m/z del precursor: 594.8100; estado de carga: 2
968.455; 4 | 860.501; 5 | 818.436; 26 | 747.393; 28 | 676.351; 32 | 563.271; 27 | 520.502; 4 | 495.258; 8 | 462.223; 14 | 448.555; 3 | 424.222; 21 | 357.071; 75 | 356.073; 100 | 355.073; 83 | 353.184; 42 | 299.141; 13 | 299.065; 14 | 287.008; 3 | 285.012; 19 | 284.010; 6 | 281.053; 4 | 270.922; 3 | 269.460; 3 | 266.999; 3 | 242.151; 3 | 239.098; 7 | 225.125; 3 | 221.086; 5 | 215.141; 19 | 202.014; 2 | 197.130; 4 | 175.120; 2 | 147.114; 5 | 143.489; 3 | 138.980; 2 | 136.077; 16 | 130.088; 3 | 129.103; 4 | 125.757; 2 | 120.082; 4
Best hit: ELQAALTADEK
Est. probability: 90%
Modifications: none
Formula: C50H85N13O20
Monoisotopic mass: 1187.6034 Da
Intensity explained: 37%
Backbone bonds with an ion: 6 of 10
Taxon: Homo sapiens
Measured neutral mass: 1187.605 Da
Order taken from the database: E1-Q3, A8-E10
Interpreted peaks: 147.114 (y1) | 462.223 (y4) | 563.271 (y5) | 676.351 (y6) | 747.393 (y7) | 818.436 (y8) | 129.103 (y1-H2O) | 130.088 (y1-NH3) | 225.125 (b2-H2O) | 353.184 (b3-H2O) | 424.222 (b4-H2O) | 495.258 (b5-H2O) | 215.141 (a2)

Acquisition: The analysed material came from Homo sapiens. Digestion of the proteins employed trypsin. Method used for fragmentation: HCD.